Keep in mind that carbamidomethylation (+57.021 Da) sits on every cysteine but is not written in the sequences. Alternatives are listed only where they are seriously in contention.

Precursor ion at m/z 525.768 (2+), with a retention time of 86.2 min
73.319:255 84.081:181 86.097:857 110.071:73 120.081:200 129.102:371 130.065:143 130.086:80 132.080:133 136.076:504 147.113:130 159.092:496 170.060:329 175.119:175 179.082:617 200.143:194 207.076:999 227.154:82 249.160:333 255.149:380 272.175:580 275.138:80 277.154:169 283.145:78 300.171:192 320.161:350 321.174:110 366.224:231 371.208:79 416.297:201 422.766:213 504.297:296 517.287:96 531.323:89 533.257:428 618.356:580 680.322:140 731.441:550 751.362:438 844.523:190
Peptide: WLAFPDSSK (0.99)
Chemical formula: C50H71N11O14; Monoisotopic mass: 1049.5182 Da; Intensity explained: 37%; Backbone bonds with an ion: 5 of 8; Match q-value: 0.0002; Observed mass: 1049.521 Da; Order not fixed by the main ion series: W1-L2, P5-D6
Labelled peaks: 86.097 = immonium L/I, 272.175 = a2, 159.092 = immonium W, 751.362 = y7, 533.257 = y5, 129.102 = y1-H2O, 120.081 = immonium F, 300.171 = b2, 84.081 = immonium K-NH3, 680.322 = y6, 147.113 = y1, 321.174 = y3, 130.086 = y1-NH3, 371.208 = b3

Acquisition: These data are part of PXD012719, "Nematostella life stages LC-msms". Sample source (organism): Nematostella vectensis. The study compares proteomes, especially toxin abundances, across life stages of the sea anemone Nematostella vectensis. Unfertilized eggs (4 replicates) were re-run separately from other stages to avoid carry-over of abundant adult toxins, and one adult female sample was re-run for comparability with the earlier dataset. Enzyme: trypsin. Precursors were fragmented using HCD; instrument: Q Exactive.